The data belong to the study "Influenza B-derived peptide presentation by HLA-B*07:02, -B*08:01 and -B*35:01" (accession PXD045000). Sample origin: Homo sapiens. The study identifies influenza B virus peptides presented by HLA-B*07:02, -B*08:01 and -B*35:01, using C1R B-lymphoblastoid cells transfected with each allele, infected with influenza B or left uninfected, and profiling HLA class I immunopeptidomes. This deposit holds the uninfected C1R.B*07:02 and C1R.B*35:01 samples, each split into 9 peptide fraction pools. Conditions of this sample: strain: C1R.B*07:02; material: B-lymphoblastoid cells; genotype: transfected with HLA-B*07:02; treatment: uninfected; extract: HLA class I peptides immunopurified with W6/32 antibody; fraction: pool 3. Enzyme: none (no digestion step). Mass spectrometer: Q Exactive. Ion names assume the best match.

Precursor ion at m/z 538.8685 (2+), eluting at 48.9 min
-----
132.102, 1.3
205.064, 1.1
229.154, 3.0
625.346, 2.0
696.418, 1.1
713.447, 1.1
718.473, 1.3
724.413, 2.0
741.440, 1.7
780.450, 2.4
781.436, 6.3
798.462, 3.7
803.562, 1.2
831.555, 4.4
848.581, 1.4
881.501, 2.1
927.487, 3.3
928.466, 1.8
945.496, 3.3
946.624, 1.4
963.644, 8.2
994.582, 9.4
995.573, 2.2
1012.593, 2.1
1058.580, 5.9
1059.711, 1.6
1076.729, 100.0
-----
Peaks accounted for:
* 132.102 = y1 +L
* 229.154 = y2 +P
* 963.644 = y8
* 848.581 = b7
* 946.624 = y8-NH3
* 718.473 = b6-NH3
* 831.555 = b7-NH3
* 1076.729 = p
Top hit: LPRVRLLPL (0.90)
PTMs: none
Chemical formula: C51H93N15O10
Calculated monoisotopic mass: 1075.7230 Da
Precursor error: -0.5 ppm
Bonds covered: 3 of 8
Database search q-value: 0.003
Source protein: Glutaminyl-peptide cyclotransferase-like protein (QPCTL, Q9NXS2)
Protein positions: 30-38
Residues the ladder does not order: P2-L7